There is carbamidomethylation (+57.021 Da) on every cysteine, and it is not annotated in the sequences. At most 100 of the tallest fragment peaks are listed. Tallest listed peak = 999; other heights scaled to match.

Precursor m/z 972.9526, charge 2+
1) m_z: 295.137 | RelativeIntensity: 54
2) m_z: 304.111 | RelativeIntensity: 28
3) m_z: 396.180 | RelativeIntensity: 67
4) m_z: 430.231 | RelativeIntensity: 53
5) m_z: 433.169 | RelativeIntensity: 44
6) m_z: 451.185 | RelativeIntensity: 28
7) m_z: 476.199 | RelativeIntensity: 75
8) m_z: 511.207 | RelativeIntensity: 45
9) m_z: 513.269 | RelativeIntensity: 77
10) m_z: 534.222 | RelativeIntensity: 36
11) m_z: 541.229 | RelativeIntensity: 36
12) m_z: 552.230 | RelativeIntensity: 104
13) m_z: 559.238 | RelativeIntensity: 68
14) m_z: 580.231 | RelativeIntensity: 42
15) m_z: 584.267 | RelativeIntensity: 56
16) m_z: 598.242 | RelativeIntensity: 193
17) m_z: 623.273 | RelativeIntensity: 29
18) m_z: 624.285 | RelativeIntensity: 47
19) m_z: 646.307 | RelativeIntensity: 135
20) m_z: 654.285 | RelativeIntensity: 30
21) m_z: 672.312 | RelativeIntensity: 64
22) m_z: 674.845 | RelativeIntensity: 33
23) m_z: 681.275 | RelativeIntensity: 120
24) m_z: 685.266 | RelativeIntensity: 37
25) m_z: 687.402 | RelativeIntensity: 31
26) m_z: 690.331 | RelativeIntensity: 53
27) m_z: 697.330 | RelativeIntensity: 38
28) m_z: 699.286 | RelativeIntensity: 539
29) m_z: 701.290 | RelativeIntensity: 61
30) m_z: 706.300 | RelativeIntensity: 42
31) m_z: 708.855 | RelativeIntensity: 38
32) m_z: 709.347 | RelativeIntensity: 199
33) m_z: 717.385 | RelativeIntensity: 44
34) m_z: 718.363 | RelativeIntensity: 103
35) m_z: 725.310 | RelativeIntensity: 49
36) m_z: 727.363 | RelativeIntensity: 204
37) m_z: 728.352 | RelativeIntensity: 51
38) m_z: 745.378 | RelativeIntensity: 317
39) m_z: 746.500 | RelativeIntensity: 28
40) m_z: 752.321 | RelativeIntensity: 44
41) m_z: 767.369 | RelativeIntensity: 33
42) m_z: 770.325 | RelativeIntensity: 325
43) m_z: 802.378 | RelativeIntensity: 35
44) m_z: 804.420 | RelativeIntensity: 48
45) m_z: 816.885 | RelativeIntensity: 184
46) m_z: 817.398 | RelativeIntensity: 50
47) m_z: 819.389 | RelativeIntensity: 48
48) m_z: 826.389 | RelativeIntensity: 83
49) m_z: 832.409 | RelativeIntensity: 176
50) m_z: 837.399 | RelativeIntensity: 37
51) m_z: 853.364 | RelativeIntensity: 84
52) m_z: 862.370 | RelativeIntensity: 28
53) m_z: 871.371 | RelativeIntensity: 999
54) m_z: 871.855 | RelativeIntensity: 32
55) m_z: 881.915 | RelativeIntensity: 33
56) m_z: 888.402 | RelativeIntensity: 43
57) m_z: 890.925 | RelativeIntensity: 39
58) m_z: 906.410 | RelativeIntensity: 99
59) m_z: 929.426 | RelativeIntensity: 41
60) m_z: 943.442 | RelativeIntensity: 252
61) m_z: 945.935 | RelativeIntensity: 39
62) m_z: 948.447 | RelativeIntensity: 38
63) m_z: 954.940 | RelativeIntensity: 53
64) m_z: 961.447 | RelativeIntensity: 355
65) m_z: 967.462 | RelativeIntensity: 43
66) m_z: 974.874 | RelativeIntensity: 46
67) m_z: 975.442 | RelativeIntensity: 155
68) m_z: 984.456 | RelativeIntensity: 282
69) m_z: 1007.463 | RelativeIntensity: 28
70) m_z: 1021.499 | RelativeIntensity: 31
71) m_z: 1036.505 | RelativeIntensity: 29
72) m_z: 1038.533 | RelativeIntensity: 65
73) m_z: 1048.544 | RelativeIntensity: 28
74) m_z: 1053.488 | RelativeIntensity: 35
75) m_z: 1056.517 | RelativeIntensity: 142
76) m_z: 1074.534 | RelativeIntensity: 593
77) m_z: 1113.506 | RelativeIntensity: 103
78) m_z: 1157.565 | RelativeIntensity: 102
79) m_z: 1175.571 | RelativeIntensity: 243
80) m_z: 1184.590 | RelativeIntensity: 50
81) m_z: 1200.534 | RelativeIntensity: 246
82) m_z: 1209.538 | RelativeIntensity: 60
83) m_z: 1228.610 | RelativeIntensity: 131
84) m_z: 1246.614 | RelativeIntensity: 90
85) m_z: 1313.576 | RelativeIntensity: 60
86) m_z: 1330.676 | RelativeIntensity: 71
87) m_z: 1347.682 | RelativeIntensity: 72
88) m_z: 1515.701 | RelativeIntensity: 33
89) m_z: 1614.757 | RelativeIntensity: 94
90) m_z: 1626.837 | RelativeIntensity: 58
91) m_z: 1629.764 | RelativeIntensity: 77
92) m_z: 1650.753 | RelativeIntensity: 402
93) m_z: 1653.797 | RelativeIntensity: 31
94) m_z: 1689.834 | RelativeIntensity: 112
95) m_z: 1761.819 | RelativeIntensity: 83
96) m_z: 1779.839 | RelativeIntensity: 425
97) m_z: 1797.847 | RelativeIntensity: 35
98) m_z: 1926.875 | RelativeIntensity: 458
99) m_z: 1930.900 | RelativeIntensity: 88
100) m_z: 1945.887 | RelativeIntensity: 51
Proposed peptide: TQLSTDVSEITATSDTFE (confident, 99%)
Theoretical neutral mass: 1943.8848 Da
Error: +3.0 ppm
Explained intensity: 59%
Bond coverage: 12 of 17
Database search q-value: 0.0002
Peptide ends: one end was not made by the enzyme
Explained peaks:
396.180 y3+ +TFE
511.207 y4+ +D
598.242 y5+ +S
699.286 y6+ +T
770.325 y7+ +A
871.371 y8+ +T
984.456 y9+ +I
1113.506 y10+ +E
1200.534 y11+ +S
430.231 b4+
646.307 b6+ +TD
745.378 b7+ +V
832.409 b8+ +S
961.447 b9+ +E
1074.534 b10+ +I
1175.571 b11+ +T
1246.614 b12+ +A
1347.682 b13+ +T
1797.847 b17+
580.231 y5-H2O+
681.275 y6-H2O+
752.321 y7-H2O+
853.364 y8-H2O+
513.269 b5-H2O+
727.363 b7-H2O+
728.352 b7-NH3+
943.442 b9-H2O+
1056.517 b10-H2O+
1157.565 b11-H2O+
1228.610 b12-H2O+
1779.839 b17-H2O+
717.385 a7+
451.185 int(SDTF)

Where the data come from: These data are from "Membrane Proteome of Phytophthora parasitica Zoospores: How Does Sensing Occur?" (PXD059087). Sample: Phytophthora nicotianae. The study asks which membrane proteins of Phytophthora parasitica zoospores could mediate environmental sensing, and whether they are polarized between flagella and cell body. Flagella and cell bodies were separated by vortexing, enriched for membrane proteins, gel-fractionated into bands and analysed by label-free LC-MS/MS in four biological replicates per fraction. Sample conditions: material: zoospore flagella membrane fraction; time: zoospore stage; medium: V8 liquid medium, then 2% water agar for 7 days, zoospores released in water; extract: membrane-enriched (Mem-PER), SDS-PAGE gel band in-gel tryptic digest. Proteins were cut into peptides with trypsin. Acquisition instrument: timsTOF Pro.